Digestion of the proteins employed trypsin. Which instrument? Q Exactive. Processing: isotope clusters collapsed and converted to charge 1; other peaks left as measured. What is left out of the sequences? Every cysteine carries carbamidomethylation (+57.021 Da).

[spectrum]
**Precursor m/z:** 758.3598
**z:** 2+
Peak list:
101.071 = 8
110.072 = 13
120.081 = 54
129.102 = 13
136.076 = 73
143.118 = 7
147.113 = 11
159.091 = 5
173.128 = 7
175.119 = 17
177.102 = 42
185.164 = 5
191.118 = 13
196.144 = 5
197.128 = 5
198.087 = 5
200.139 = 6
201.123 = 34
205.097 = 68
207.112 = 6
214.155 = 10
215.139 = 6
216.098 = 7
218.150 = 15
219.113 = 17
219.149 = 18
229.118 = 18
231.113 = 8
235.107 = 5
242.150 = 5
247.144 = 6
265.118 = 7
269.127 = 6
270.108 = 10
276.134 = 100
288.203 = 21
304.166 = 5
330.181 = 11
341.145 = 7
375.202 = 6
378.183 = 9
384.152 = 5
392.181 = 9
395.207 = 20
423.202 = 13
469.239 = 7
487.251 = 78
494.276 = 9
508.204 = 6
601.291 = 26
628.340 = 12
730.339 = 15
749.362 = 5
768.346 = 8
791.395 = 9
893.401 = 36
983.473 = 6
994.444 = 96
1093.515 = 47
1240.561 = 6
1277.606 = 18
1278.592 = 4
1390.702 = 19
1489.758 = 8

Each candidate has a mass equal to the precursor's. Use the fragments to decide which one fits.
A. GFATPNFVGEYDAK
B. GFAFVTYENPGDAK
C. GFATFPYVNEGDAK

B (GFAFVTYENPGDAK). A count of matched b and y ions gives 5 for A, 11 for B and 5 for C.

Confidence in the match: 0.99
Fragment assignments: y1 at 147.113, y2 at 218.150, y5 at 487.251, y6 at 601.291, y7 at 730.339, y8 at 893.401, y9 at 994.444, y10 at 1093.515, b2 at 205.097, b3 at 276.134, b4 at 423.202, y1-H2O at 129.102, y2-H2O at 200.139, y2-NH3 at 201.123, y5-H2O at 469.239, a2 at 177.102, a4 at 395.207, FA-CO internal at 191.118, FA internal at 219.113, FV-CO internal at 219.149, FV internal at 247.144, TY internal at 265.118, PGD internal at 270.108, ENP internal at 341.145, NPGD internal at 384.152, TYEN internal at 508.204, imm F at 120.081, imm Y at 136.076